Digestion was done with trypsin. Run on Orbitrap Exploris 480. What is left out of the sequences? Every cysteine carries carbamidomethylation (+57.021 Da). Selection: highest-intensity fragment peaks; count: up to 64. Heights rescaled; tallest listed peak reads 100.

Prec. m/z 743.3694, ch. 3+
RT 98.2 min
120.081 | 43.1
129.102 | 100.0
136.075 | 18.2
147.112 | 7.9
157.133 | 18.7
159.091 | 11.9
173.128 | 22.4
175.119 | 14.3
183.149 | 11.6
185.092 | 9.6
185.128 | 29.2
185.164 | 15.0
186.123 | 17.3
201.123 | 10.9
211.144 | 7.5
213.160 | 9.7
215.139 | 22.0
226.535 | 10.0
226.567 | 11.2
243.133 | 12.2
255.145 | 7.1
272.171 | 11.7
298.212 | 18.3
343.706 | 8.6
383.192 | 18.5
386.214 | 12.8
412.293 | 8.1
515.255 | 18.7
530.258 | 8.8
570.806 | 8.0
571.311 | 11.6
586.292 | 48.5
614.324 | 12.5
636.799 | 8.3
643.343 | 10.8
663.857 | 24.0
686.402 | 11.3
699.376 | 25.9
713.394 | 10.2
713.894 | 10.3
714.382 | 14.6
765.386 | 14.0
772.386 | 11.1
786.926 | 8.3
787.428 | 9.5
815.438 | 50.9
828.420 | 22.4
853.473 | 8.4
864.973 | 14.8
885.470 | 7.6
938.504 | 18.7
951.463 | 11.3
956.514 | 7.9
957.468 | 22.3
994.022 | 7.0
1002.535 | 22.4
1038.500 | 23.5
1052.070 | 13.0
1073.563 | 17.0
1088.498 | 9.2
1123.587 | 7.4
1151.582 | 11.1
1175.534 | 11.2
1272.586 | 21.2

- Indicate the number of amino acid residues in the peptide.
  Peptide length = 20 residues.

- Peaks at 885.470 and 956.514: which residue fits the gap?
  Measured gap 71.044 versus residue mass 71.037: a match to alanine (A).

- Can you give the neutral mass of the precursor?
  2227.086 Da, found by subtracting 1.00728 from the m/z and multiplying the difference by 3.

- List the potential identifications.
  1) LEPLGDFIAPSMEEIAENPR	confident, 99%

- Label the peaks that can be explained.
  {"y1": 175.119, "y2": 272.171, "y3": 386.214, "y4": 515.255, "y5": 586.292, "y6": 699.376, "y7": 828.420, "y8": 957.468, "y9": 1088.498, "y10": 1175.534, "y11": 1272.586, "y11++": 636.799, "b2": 243.133, "b7": 772.386, "b8": 885.470, "b9": 956.514, "y2-NH3": 255.145, "b9-H2O": 938.504, "a2": 215.139, "int PLGD": 383.192, "int PLGDF": 530.258, "int PLGDFI": 643.343, "immonium F": 120.081}

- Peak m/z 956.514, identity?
  Peak m/z 956.514 -> b9: the first 9 residues (LEPLGDFIA), charge 1+.